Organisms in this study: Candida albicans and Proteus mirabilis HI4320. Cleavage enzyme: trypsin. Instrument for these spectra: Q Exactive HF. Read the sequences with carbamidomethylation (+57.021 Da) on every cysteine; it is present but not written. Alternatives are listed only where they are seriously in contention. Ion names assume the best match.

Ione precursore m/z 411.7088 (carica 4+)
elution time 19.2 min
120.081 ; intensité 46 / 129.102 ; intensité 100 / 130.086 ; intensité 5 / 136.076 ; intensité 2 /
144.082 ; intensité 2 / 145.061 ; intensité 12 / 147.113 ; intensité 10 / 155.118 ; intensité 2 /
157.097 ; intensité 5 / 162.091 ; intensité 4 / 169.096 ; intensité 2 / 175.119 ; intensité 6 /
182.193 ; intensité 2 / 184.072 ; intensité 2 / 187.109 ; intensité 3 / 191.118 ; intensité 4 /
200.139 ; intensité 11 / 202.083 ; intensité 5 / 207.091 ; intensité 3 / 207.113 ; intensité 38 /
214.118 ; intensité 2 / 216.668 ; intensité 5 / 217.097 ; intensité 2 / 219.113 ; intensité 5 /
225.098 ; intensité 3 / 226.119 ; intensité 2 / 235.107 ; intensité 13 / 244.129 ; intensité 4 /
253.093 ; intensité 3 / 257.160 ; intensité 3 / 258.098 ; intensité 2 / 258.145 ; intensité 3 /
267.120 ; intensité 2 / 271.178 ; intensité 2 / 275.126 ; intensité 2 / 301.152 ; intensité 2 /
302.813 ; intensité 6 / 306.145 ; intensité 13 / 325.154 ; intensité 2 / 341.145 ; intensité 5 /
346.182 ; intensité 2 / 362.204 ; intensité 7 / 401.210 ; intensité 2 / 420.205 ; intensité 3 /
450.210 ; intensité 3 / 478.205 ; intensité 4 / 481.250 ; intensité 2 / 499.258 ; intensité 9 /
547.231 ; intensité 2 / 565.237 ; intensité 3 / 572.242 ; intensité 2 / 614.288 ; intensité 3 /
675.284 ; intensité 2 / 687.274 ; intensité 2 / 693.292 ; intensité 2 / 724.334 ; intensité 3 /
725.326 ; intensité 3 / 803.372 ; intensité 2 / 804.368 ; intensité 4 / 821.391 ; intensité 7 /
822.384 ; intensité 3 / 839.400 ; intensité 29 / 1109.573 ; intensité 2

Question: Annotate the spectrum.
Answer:
y1+ +K 147.113
y3+ +SQ 362.204
y4+ +H 499.258
y5+ +D 614.288
y7+ +PQ 839.400
y7++ 420.205
y10+ +AAK 1109.573
b2+ +SG 145.061
b3+ +G 202.083
b4+ +V 301.152
y1-H2O+ 129.102
y1-NH3+ 130.086
y2-H2O+ 257.160
y2-NH3+ 258.145
y4-H2O+ 481.250
y6-H2O+ 724.334
y6-NH3+ 725.326
y7-H2O+ 821.391
y7-NH3+ 822.384
b3-H2O+ 184.072
int GGV 214.118
int GVS-H2O 226.119
int GVS 244.129
int AAK 271.178
int SFA 306.145
int PQD 341.145
int PQDH 478.205
int PQDHS 565.237
int PQDHSQ 693.292
imm. F 120.081

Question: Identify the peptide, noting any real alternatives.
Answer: SGGVSFAAKPQDHSQK - confident

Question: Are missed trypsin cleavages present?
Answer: None were missed.